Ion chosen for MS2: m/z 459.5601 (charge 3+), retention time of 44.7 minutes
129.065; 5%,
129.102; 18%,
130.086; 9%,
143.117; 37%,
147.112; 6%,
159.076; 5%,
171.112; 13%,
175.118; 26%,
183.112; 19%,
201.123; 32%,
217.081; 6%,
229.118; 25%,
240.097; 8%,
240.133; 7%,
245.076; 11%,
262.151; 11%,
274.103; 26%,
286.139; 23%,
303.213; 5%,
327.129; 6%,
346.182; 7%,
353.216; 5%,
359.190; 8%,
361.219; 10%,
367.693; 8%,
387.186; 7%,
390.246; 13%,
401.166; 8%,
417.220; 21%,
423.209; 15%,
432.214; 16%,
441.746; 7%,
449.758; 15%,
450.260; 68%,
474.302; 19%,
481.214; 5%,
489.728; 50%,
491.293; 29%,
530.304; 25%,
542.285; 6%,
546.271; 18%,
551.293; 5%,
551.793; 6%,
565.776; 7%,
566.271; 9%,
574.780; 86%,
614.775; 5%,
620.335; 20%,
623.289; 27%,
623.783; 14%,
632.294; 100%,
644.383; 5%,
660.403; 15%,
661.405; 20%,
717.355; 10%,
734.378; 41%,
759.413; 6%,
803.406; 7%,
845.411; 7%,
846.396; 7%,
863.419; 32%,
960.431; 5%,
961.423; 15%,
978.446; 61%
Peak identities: 632.294 -> y11²⁺, 574.780 -> y10²⁺, 978.446 -> y8, 489.728 -> y8²⁺, 734.378 -> y6, 143.117 -> internal GL-CO, 863.419 -> y7, 201.123 -> a2, 491.293 -> y4, 623.289 -> y11-H2O²⁺, 175.118 -> y1, 229.118 -> b2, 286.139 -> b3, 620.335 -> y5, 546.271 -> y9²⁺, 432.214 -> y7²⁺, 423.209 -> y7-H2O²⁺, 961.423 -> y8-NH3, 623.783 -> y11-NH3²⁺, 390.246 -> y3, 171.112 -> internal GL, 245.076 -> internal DE, 717.355 -> y6-NH3, 566.271 -> y10-NH3²⁺, 401.166 -> internal DGLD, 367.693 -> y6²⁺, 846.396 -> y7-NH3, 565.776 -> y10-H2O²⁺, 845.411 -> y7-H2O, 217.081 -> internal DE-CO, 303.213 -> y2, 960.431 -> y8-H2O, 481.214 -> y8-NH3²⁺
Suggested sequence: IDGLDENETSKR
Probability correct: 0.50
Also possible: LDGLDENETSKR 0.50
The sequence fits with Ile and with Leu.
Observed mass: 1375.658 Da

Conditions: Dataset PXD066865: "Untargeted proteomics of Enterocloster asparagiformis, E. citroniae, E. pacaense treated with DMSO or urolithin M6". Sample conditions: material: cell lysate; treatment: vehicle (DMSO); time: 4 h. Protein digestion was performed with trypsin. Instrument: Orbitrap Fusion.